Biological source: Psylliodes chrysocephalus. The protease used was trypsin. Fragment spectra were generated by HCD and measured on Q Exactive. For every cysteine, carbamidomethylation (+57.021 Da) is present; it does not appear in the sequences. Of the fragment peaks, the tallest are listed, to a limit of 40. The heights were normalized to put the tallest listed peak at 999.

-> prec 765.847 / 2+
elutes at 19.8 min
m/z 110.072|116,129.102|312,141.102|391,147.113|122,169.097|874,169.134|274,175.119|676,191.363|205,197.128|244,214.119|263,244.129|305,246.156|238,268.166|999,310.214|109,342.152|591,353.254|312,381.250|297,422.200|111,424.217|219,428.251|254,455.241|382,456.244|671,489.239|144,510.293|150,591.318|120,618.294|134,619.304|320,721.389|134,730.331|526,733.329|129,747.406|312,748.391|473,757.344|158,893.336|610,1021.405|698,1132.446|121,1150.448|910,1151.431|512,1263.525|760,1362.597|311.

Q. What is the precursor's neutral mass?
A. Neutral mass = 2 × (m/z − 1.00728) = 1529.679 Da.

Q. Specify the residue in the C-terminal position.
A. The residue is arginine (R).

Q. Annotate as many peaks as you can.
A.
175.12	y1
246.16	y2
489.24	y4
618.29	y5
893.34	y7
1021.41	y8
1150.45	y9
1263.53	y10
1362.60	y11
730.33	y12^2
169.10	b2
268.17	b3
381.25	b4
510.29	b5
1132.45	y9-18
141.10	a2
353.25	a4
757.34	p-17^2
169.13	internal-PV-28
197.13	internal-PV
310.21	internal-PVL

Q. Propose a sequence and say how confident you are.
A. APVLEQCDENEAR - firm

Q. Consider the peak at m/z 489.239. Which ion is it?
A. It is y4 at m/z 489.239: the last 4 residues (NEAR), charge 1+.

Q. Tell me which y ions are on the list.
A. y1, y2, y4, y5, y7, y8, y9, y10, y11 and y12.